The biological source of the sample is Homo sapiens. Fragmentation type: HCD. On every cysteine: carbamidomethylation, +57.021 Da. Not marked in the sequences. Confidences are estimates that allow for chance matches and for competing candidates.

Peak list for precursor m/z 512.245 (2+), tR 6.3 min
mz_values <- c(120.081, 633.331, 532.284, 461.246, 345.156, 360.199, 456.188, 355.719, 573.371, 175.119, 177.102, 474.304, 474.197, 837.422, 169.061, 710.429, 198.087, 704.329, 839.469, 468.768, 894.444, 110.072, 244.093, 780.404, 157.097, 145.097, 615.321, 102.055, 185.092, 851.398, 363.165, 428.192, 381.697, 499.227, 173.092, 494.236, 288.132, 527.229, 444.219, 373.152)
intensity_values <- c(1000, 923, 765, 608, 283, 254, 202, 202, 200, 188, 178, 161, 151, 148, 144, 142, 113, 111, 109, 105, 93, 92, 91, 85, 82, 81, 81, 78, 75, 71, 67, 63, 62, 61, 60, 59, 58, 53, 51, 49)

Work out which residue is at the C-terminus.
The residue is arginine (R).

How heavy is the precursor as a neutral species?
With 1.00728 as the proton mass, (m/z − 1.00728) × 2 = 1022.475 Da.

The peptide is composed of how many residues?
10 residues.

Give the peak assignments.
[(175.119, "y1 +R"), (360.199, "y3 +GQ"), (461.246, "y4 +T"), (532.284, "y5 +A"), (633.331, "y6 +T"), (780.404, "y7 +F"), (837.422, "y8 +G"), (894.444, "y9 +G"), (244.093, "b3 +EGG"), (444.219, "y4-NH3"), (615.321, "y6-H2O"), (381.697, "y7-H2O^2+"), (169.061, "b2-H2O"), (373.152, "b4-H2O"), (474.197, "b5-H2O"), (102.055, "a1"), (145.097, "int. TA-CO"), (173.092, "int. TA"), (363.165, "int. GGFT"), (120.081, "immonium F")]

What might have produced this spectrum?
EGGFTATGQR (prob. 99%)

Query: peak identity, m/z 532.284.
The ion y5 gives the peak at m/z 532.284; it corresponds to the last 5 residues (ATGQR), charge 1+.

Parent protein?
Extracellular matrix protein 1 (ECM1, Q16610), residues 22 to 31.